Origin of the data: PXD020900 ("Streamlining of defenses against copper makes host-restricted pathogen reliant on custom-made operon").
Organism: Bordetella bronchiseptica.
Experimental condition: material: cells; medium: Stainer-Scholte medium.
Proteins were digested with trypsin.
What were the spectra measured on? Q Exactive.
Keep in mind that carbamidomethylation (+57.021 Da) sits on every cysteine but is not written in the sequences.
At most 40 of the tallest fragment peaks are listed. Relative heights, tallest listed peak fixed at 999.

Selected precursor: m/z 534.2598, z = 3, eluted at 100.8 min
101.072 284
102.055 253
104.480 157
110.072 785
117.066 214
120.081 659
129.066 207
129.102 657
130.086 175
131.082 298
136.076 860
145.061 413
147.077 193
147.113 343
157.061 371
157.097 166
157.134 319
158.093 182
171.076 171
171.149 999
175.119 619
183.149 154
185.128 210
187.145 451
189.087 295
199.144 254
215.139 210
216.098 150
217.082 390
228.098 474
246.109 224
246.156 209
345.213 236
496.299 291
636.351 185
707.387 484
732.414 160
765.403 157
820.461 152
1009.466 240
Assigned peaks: 102.055 = immonium E, 110.072 = immonium H, 158.093 = y1-NH3, 171.149 = a2, 175.119 = y1, 199.144 = b2, 246.156 = y2, 496.299 = y4, 765.403 = y7-CH4SO, 1009.466 = y9-CH4SO
Ranked matches: {"VVDTIDEAM[Oxidation]DHIAR": "90%"}
Modifications: oxidation on M9
Molecular formula: C66H109N19O25S
Precursor error: +0.8 ppm
Explained intensity: 30%
Backbone bonds with an ion: 4 of 13
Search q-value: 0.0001
Neutral mass: 1599.758 Da
Residues whose order the peaks leave open: D3-D10, H11-I12